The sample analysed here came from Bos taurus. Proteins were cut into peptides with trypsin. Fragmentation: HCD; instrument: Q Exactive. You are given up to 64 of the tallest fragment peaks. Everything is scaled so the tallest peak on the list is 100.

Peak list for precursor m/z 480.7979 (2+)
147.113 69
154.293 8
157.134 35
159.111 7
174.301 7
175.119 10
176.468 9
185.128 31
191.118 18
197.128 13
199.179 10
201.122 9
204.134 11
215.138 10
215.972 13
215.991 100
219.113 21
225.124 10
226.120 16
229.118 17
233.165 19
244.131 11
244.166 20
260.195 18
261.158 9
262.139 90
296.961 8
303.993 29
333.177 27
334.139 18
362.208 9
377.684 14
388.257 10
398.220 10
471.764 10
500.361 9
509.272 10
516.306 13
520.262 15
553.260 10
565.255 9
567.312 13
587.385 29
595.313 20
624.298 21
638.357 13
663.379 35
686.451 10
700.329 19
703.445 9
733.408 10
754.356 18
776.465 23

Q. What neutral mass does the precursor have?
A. First m/z − 1.00728, then × 2: 959.581 Da.

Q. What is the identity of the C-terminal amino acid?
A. K, lysine.

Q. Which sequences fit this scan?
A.
1. LALFQAIGK [99%]

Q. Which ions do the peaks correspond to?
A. 147.113 (y_1), 204.134 (y_2), 388.257 (y_4), 516.306 (y_5), 663.379 (y_6), 776.465 (y_7), 185.128 (b_2), 157.134 (a_2)

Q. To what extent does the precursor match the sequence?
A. The theoretical value, m/z 480.7975, yields a relative error of +0.9 ppm.

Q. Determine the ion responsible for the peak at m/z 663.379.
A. Identity of m/z 663.379: y_6 - the last 6 residues (FQAIGK), charge 1+.